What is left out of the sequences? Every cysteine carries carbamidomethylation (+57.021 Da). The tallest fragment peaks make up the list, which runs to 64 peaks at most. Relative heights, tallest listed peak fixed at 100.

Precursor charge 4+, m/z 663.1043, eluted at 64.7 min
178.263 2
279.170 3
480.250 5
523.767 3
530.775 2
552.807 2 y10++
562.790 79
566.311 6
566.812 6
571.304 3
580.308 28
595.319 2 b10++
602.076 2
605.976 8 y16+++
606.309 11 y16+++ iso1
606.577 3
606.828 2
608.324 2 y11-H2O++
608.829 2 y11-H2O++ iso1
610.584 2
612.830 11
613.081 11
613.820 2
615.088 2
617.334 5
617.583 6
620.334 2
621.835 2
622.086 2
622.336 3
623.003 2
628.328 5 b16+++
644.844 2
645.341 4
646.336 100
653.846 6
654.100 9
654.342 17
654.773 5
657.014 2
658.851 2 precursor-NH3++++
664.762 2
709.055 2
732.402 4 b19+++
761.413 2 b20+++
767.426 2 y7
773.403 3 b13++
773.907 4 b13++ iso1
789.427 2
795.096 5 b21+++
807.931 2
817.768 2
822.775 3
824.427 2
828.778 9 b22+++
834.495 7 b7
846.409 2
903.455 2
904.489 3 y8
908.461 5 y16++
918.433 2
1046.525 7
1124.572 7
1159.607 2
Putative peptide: IIRSINHPEEVQETVHKLASTTF (confidence 0.99)
Formula: C117H189N33O37; Calculated mass: 2648.3922 Da; Matched intensity: 17%; Neutral mass: 2648.388 Da; Order not fixed by the main ion series: I1-H7, P8-E10, V11-E13, T14-V15, K17-A19

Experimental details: The sample analysed here came from Chlamydomonas reinhardtii. Experimental condition: run type: fraction series; strain: UTEX 90; material: whole-cell native extract; treatment: DSSO crosslinking (0.5 mM, 1 hour); extract: size exclusion chromatography fraction of native extract; fraction: SEC fraction 16. The digest was prepared with chymotrypsin. Precursors were fragmented using CID; instrument: Orbitrap Fusion Lumos.